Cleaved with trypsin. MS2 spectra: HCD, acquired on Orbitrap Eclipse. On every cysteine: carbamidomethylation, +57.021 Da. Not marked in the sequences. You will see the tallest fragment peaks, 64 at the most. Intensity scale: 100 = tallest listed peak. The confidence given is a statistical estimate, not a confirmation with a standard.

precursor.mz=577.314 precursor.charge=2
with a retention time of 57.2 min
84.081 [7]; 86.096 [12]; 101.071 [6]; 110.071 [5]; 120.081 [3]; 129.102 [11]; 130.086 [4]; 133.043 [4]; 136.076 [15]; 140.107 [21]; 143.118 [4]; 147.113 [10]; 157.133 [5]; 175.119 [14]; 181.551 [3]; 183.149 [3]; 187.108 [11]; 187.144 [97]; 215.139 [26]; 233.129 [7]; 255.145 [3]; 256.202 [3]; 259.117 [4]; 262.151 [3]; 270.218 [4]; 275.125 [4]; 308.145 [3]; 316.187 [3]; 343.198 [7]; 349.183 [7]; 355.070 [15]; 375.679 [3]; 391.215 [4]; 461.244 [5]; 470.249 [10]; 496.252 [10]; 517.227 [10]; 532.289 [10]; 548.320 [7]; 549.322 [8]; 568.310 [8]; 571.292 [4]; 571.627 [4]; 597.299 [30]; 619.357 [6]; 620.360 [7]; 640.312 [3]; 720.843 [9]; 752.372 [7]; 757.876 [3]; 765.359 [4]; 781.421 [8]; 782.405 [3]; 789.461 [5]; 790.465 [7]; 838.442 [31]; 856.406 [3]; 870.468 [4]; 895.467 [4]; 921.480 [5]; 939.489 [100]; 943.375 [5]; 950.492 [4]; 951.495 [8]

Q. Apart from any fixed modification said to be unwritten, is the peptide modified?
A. Yes, it carries propionylation on K5.

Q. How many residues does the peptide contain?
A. The peptide has 10 residues.

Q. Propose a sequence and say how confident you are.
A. TITGK(+56.03)TFSSR [90%]

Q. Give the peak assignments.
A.
86.096 imm. L/I
120.081 imm. F
175.119 y1
187.144 a2
215.139 b2
262.151 y2
316.187 b3
343.198 internal TGK(+56.03)
349.183 y3
391.215 y6(2+)
461.244 y8-18(2+)
470.249 y8(2+)
496.252 y4
568.310 precursor-18(2+)
597.299 y5
781.421 y6
838.442 y7
921.480 y8-18
939.489 y8

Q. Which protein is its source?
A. Actin-related protein 2/3 complex subunit 2 (ARPC2, O15144, Homo sapiens), residues 291 to 300.